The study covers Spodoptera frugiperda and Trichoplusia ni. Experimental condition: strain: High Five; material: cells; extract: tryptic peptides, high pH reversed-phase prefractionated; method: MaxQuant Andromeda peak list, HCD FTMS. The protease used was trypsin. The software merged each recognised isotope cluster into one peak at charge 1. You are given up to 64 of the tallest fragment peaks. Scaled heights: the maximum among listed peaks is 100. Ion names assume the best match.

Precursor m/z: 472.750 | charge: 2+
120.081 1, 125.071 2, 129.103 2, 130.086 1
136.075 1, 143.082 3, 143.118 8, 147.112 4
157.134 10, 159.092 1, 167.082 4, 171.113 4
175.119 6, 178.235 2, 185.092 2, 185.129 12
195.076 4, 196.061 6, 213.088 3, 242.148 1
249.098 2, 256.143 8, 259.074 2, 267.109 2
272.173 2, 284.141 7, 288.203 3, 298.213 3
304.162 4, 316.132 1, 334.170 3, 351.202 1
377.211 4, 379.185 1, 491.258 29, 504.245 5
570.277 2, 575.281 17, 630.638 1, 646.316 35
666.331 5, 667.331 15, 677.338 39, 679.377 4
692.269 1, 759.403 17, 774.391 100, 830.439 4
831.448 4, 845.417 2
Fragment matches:
774.391: y6
677.338: y5
491.258: y4
256.143: internal PW-CO
143.118: a2
284.141: internal PW
175.119: y1
171.113: b2
377.211: y3
379.185: y6-NH3(2+)
159.092: immonium W
Top hit: VAPWNTTR
Estimated confidence: 0.99
Monoisotopic mass: 943.4876 Da; Explained intensity: 52%; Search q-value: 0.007; Residues whose order the peaks leave open: V1-A2